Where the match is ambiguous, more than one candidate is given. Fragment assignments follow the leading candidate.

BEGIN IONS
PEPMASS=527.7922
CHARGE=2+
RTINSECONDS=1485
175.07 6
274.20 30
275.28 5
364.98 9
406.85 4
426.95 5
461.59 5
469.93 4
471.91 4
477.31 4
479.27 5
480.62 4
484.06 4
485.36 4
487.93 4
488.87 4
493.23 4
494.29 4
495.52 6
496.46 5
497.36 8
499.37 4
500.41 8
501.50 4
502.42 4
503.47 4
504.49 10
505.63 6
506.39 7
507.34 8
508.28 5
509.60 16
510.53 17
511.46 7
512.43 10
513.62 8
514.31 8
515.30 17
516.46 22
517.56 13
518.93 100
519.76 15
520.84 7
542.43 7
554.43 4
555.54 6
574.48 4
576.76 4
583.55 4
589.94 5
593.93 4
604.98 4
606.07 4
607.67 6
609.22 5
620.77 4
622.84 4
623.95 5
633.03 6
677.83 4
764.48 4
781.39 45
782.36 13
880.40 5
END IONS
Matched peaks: {"y1 +R": 175.07, "y2 +V": 274.20, "y4 +PE": 500.41, "b6": 781.39, "b7 +V": 880.40, "parent-H2O++": 518.93, "b6 isotope": 782.36}
Potential peptides:
* [Formyl]-RNQKPEVR (tentative)
Neutral mass: 1053.570 Da

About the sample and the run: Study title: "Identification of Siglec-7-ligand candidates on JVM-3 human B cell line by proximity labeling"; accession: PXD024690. Organism(s): Homo sapiens. The sample: strain: JVM-3; material: cells; treatment: Siglec-7-Fc bait; extract: streptavidin pull-down of proximity-biotinylated proteins. The sample was digested using trypsin. Instrument: LTQ Orbitrap Elite (fragmentation by CID). Fragment masses are of low resolution, good to about 0.5 m/z.